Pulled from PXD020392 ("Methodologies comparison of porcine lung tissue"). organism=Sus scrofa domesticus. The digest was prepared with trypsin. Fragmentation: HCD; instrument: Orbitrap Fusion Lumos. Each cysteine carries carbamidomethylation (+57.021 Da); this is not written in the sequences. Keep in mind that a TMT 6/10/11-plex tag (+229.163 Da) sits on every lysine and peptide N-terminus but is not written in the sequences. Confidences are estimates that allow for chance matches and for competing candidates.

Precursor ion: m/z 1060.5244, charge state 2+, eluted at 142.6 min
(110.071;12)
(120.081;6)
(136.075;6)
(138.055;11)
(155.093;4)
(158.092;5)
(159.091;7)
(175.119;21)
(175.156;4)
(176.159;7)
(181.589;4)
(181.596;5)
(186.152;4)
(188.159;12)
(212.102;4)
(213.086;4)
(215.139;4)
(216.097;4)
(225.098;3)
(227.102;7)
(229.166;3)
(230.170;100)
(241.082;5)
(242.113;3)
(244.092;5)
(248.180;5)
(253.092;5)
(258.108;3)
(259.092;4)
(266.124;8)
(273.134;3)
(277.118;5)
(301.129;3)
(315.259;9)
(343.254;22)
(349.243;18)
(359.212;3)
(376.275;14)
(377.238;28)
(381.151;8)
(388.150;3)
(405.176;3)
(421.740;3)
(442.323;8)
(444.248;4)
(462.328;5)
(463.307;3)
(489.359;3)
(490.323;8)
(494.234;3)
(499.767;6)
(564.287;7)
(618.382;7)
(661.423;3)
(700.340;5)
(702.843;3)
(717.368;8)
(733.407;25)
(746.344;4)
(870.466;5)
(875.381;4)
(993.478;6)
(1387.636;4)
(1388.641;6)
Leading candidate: FLQDHQEFENWLER
Assignment confidence: almost certain
Modified residues: only the fixed ones; Monoisotopic mass: 2119.0326 Da; Precursor error: +0.8 ppm; Matched intensity: 56%; Cleavages seen: 8 of 13; Order not shown by the fragments: Q6-E7, F8-E9, N10-E13
Identified fragments:
- imm H, 110.071
- imm F, 120.081
- y1-NH3, 158.092
- imm W, 159.091
- y1, 175.119
- intact tag, 230.170
- a1, 349.243
- b1, 377.238
- int. QDH, 381.151
- int. QEF, 405.176
- a2, 462.328
- b2, 490.323
- int. LQDH, 494.234
- b7++, 564.287
- b3, 618.382
- y5-NH3, 700.340
- y5, 717.368
- b4, 733.407
- b5, 870.466
- y7, 993.478
- y10, 1387.636
- y10 isotope, 1388.641